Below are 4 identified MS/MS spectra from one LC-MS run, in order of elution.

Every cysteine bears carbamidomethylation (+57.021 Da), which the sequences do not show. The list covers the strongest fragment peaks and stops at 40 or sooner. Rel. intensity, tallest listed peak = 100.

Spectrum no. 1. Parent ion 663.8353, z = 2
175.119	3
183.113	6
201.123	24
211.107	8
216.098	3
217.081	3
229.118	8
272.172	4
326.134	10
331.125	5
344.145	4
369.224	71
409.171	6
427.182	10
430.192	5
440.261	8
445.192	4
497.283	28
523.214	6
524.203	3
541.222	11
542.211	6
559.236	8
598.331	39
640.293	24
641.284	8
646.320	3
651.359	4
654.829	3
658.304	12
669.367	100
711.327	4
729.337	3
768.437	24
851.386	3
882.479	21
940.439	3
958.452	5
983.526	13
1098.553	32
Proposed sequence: EVDTNVATGAPPR
Probability correct: 99%
Modifications: none
Order not fixed by the main ion series: E1-V2
Ions assigned: 175.119 -> y(1), 201.123 -> a(2), 211.107 -> b(2)-H2O, 216.098 -> TN internal, 217.081 -> DT internal, 229.118 -> b(2), 272.172 -> y(2), 326.134 -> b(3)-H2O, 331.125 -> DTN internal, 344.145 -> b(3), 369.224 -> y(3), 427.182 -> b(4)-H2O, 430.192 -> VDTN internal, 440.261 -> y(4), 445.192 -> b(4), 497.283 -> y(5), 541.222 -> b(5)-H2O, 542.211 -> b(5)-NH3, 559.236 -> b(5), 598.331 -> y(6), 640.293 -> b(6)-H2O, 651.359 -> y(7)-H2O, 654.829 -> p-H2O++, 658.304 -> b(6), 669.367 -> y(7), 711.327 -> b(7)-H2O, 729.337 -> b(7), 768.437 -> y(8), 882.479 -> y(9), 940.439 -> b(10)-H2O, 958.452 -> b(10), 983.526 -> y(10), 1098.553 -> y(11)

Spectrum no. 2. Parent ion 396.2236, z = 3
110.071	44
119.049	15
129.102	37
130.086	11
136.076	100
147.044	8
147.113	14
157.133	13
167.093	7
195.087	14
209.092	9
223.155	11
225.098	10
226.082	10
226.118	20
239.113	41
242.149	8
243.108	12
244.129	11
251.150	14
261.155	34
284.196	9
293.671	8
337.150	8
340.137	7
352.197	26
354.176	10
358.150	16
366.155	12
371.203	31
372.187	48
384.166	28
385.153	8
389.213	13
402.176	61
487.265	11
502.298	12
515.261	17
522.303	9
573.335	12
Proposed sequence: YTHLVAIQNK
Probability correct: 99%
Modifications: none
Order not fixed by the main ion series: Y1-H3
Ions assigned: 110.071 -> imm(H), 129.102 -> y(1)-H2O, 130.086 -> y(1)-NH3, 136.076 -> imm(Y), 147.113 -> y(1), 223.155 -> HL-CO internal, 239.113 -> TH internal, 242.149 -> IQ internal, 243.108 -> QN internal, 244.129 -> y(2)-NH3, 251.150 -> HL internal, 261.155 -> y(2), 284.196 -> LVA internal, 352.197 -> THL internal, 371.203 -> y(3)-H2O, 372.187 -> y(3)-NH3, 384.166 -> b(3)-H2O, 389.213 -> y(3), 402.176 -> b(3), 487.265 -> a(4), 502.298 -> y(4), 515.261 -> b(4), 573.335 -> y(5)

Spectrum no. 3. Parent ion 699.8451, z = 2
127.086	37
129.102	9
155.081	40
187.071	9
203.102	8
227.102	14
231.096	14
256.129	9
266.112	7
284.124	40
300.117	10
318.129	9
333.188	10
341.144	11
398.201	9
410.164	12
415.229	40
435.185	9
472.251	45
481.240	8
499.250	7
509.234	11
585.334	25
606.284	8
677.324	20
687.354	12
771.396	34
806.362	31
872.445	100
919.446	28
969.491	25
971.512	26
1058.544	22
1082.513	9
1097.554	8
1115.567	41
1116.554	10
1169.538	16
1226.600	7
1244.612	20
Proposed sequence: GPEGSVTGELGPGNK
Probability correct: 99%
Modifications: none
Order not fixed by the main ion series: G1-P2, G8-E9, P12-K15
Ions assigned: 127.086 -> a(2), 129.102 -> y(1)-H2O, 155.081 -> b(2), 187.071 -> EG internal, 227.102 -> PE internal, 256.129 -> a(3), 266.112 -> b(3)-H2O, 284.124 -> b(3), 341.144 -> b(4), 398.201 -> y(4)-NH3, 410.164 -> b(5)-H2O, 415.229 -> y(4), 472.251 -> y(5), 509.234 -> b(6)-H2O, 585.334 -> y(6), 771.396 -> y(8), 872.445 -> y(9), 971.512 -> y(10), 1058.544 -> y(11), 1097.554 -> y(12)-H2O, 1115.567 -> y(12), 1226.600 -> y(13)-H2O, 1244.612 -> y(13)

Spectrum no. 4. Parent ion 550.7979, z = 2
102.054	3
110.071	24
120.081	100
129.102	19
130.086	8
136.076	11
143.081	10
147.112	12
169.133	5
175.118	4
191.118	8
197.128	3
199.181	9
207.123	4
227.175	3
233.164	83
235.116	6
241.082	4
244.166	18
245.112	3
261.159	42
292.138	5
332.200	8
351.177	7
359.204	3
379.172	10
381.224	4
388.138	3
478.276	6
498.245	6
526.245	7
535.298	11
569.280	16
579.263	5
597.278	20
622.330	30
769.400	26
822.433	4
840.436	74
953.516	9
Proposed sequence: FLAFSGPHPK
Probability correct: 99%
Modifications: none
Order not fixed by the main ion series: none
Ions assigned: 110.071 -> imm(H), 120.081 -> imm(F), 129.102 -> y(1)-H2O, 130.086 -> y(1)-NH3, 147.112 -> y(1), 207.123 -> PH-CO internal, 233.164 -> a(2), 235.116 -> PH internal, 244.166 -> y(2), 261.159 -> b(2), 292.138 -> GPH internal, 332.200 -> b(3), 379.172 -> SGPH internal, 381.224 -> y(3), 478.276 -> y(4), 535.298 -> y(5), 622.330 -> y(6), 769.400 -> y(7), 822.433 -> y(8)-H2O, 840.436 -> y(8), 953.516 -> y(9)

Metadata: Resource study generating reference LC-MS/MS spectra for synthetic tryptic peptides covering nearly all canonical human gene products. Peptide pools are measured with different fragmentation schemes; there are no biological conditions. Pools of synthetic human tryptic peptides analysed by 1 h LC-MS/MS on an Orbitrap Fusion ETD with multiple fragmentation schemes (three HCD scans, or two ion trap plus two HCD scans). The sample: run type: standard. Fragmentation was done with HCD. Material: synthetic peptides.